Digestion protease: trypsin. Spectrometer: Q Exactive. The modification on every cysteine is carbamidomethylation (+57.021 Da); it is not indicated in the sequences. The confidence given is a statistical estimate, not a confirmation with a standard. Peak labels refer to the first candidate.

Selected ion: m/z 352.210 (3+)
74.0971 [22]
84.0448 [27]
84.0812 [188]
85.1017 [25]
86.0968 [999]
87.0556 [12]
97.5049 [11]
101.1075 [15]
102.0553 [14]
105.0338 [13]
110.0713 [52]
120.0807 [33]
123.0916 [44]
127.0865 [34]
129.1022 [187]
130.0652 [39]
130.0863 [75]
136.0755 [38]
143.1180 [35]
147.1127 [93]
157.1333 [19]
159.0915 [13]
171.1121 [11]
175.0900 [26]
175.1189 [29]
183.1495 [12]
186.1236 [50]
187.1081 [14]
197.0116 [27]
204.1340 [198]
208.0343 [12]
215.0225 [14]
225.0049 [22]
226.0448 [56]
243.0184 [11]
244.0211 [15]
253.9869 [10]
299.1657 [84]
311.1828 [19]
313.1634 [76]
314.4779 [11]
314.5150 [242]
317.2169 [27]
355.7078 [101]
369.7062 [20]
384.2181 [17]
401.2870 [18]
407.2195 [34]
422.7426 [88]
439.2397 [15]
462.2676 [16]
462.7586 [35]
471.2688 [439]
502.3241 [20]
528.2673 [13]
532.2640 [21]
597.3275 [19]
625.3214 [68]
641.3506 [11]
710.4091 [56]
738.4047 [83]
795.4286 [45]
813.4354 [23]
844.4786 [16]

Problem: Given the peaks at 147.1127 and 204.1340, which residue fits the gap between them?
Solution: The two peaks differ by 57.0213; this matches glycine (G), residue mass 57.0215.

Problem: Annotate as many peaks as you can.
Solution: y1 = 147.1127, y2 = 204.1340, y3 = 317.2169, y7 = 844.4786, y7^2 = 422.7426, y8^2 = 471.2688, y8^3 = 314.5150, b6 = 738.4047, b6^2 = 369.7062, y1-18 = 129.1022, y1-17 = 130.0863, y2-18 = 186.1236, y2-17 = 187.1081, y8-17^2 = 462.7586, a2 = 183.1495, a6 = 710.4091, IG-28 internal = 143.1180, IG internal = 171.1121, PGR internal = 311.1828, PGRQ internal = 439.2397, GRQW internal = 528.2673, PGRQW internal = 625.3214, Imm-Q-17 = 84.0448, Imm-K-17 = 84.0812, Imm-L/I = 86.0968, Imm-K = 101.1075, Imm-W = 159.0915

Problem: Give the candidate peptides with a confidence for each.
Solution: {"IPGRQWIGK": "99%"}